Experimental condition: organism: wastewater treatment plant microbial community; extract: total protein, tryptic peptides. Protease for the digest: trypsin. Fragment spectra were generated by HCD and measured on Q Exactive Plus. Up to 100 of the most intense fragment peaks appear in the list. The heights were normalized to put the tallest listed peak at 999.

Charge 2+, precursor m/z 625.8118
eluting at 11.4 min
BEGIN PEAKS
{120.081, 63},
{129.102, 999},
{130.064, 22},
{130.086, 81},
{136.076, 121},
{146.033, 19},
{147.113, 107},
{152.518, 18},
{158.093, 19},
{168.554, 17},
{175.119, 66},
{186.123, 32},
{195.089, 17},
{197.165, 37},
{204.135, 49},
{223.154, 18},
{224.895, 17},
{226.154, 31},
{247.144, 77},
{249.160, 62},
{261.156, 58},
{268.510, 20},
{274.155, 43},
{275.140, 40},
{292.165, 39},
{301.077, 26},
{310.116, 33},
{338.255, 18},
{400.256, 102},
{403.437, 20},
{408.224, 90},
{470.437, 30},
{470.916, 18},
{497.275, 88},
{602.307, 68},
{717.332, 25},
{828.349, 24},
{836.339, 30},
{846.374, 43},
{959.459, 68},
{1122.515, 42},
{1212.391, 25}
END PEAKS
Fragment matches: y(1) 147.113; y(2) 204.135; y(3) 261.156; y(4) 408.224; y(6) 602.307; y(7) 717.332; y(8) 846.374; y(9) 959.459; y(10) 1122.515; b(2) 292.165; y(1)-H2O 129.102; y(1)-NH3 130.086; y(2)-H2O 186.123; b(2)-H2O 274.155; b(2)-NH3 275.140; int(DGH) 310.116; immonium F 120.081; immonium Y 136.076
What it could be:
1. KYIEDGHFGGK (99%)
Modified residues: none; Formula: C57H83N15O17; Error: -0.1 ppm; Intensity explained: 71%; Stretches of unproven order: G6-H7